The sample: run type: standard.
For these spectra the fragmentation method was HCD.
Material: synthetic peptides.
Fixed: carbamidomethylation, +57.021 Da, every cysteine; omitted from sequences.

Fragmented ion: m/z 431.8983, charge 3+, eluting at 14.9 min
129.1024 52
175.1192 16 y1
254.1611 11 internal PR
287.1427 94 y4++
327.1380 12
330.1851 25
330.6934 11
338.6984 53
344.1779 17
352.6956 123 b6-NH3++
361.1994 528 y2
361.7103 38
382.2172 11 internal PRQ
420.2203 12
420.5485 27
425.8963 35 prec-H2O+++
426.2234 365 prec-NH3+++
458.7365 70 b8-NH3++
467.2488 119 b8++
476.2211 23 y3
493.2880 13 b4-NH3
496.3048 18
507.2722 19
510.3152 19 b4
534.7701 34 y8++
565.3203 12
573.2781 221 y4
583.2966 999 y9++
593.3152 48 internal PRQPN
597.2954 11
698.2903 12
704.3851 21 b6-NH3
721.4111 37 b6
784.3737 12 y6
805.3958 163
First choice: KPRQPNPDWR (high, 99%)
PTMs: none
Monoisotopic mass: 1292.6738 Da
Share of listed intensity explained: 85%
Observed mass: 1292.673 Da
Residues the ladder does not order: R3-Q4, P5-N6